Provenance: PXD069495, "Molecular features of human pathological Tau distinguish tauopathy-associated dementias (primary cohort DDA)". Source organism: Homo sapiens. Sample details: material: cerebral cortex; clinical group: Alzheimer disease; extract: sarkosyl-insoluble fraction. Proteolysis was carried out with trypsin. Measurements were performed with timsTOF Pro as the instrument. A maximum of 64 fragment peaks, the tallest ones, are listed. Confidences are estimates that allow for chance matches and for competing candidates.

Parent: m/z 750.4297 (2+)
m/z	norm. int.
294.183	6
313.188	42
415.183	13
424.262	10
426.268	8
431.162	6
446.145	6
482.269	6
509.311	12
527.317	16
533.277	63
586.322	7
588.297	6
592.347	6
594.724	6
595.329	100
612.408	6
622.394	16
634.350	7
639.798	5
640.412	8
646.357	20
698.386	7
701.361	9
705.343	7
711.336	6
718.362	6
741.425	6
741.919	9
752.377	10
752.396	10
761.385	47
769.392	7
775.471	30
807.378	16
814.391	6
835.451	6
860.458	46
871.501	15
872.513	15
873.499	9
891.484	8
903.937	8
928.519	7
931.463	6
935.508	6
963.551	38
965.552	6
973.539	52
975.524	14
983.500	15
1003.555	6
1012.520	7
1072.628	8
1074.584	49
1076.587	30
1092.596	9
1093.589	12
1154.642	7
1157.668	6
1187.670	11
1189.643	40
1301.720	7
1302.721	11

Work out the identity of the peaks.
y5 at 533.28; y6 at 646.36; y7 at 761.39; y8 at 860.46; y9 at 973.54; y10 at 1074.58; y11 at 1187.67; y12 at 1301.72; b3 at 313.19; b4 at 426.27; b5 at 527.32; b6 at 640.41; b5-H2O at 509.31; b6-H2O at 622.39; a6 at 612.41; precursor-H2O++ at 741.43; precursor-NH3++ at 741.92; y12 iso1 at 1302.72

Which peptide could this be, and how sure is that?
- VVNLTLVDLPGMTK (prob. 0.99)

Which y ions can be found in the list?
y5, y6, y7, y8, y9, y10, y11 and y12.